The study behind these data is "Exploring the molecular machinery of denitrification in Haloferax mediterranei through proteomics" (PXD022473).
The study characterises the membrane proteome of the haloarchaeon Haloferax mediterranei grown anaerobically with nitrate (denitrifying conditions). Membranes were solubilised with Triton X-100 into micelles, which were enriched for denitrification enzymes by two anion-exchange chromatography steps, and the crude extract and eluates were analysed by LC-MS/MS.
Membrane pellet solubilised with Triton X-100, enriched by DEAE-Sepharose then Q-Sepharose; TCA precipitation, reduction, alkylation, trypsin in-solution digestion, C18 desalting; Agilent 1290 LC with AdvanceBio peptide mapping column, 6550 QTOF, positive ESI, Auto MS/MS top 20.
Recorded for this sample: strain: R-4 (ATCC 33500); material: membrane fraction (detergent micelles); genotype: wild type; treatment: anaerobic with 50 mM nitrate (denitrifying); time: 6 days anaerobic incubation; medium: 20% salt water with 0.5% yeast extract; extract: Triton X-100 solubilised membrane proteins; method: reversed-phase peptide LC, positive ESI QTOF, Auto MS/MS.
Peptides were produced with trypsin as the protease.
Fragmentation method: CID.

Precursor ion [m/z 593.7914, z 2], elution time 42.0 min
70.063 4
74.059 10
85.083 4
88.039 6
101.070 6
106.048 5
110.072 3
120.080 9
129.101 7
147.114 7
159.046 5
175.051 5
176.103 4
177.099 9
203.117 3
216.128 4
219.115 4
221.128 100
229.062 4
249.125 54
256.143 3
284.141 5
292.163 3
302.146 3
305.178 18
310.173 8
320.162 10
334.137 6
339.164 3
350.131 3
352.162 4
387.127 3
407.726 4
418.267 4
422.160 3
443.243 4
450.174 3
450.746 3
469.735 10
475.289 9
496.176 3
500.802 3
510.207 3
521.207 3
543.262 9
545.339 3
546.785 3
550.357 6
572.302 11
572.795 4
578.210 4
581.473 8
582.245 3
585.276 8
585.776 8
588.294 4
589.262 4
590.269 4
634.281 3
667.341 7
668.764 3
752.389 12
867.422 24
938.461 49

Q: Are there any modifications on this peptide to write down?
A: No.

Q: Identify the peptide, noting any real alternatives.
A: TFADYNGIASK [almost certain]

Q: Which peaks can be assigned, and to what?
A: a_1+ = 74.059, immonium D = 88.039, immonium F = 120.080, y_1-H2O+ = 129.101, y_1+ = 147.114, internal FA = 219.115, a_2+ = 221.128, b_2+ = 249.125, a_3+ = 292.163, b_3-H2O+ = 302.146, y_3+ = 305.178, b_3+ = 320.162, y_4+ = 418.267, y_9++ = 469.735, y_5+ = 475.289, y_10++ = 543.262, y_6-NH3+ = 572.302, precursor-NH3++ = 585.276, precursor-NH3++ 13C = 585.776, y_7+ = 752.389, y_8+ = 867.422, y_9+ = 938.461

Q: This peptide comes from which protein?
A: NADH dehydrogenase, subunit N (Ubiquinone) (nuoN, I3R394), residues 381 to 391.

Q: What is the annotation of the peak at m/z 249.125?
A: The signal at m/z 249.125 is annotated b_2+: the first 2 residues (TF), charge 1+.

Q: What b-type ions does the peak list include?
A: b2 and b3.